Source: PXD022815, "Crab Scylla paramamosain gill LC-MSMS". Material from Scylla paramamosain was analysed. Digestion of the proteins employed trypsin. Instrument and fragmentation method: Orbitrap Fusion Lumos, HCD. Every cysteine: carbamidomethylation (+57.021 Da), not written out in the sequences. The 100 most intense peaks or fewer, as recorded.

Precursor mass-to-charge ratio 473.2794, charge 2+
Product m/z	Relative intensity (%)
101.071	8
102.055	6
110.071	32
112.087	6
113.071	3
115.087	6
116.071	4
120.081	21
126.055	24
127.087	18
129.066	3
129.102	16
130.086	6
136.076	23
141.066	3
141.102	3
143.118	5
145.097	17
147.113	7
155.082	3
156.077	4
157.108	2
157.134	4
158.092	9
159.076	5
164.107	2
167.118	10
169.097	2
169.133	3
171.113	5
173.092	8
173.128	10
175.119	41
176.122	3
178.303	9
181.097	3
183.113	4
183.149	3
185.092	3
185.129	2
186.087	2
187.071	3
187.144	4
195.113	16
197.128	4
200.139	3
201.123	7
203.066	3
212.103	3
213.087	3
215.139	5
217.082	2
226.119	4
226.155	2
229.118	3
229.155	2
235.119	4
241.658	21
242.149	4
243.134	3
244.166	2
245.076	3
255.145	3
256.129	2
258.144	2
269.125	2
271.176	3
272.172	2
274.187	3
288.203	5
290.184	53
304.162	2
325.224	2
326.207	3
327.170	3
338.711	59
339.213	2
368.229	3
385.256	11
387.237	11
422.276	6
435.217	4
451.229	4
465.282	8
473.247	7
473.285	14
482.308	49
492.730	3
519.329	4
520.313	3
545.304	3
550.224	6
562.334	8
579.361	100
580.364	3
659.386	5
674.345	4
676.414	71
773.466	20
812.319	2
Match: TAPPPPPIR
Confidence: 0.99
Not ruled out: nothing close
Modified residues: none; Formula: C44H72N12O11; Intensity explained: 59%; Cleavages seen: 7 of 8; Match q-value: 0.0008; Neutral mass: 944.544 Da
Interpreted peaks:
112.09	R-NH3 immonium
141.10	internal AP-CO
145.10	a2
155.08	b2-H2O
157.11	y1-H2O
158.09	y1-NH3
167.12	internal PP-CO
169.10	internal AP
173.09	b2
175.12	y1
176.12	y1 M+1
195.11	internal PP
241.66	y4++
242.15	a3
271.18	y2-NH3
288.20	y2
290.18	y5++
338.71	y6++
339.21	y6++ M+1
368.23	y3-NH3
385.26	y3
387.24	y7++
465.28	y4-NH3
482.31	y4
562.33	y5-NH3
579.36	y5
580.36	y5 M+1
659.39	y6-NH3
676.41	y6
773.47	y7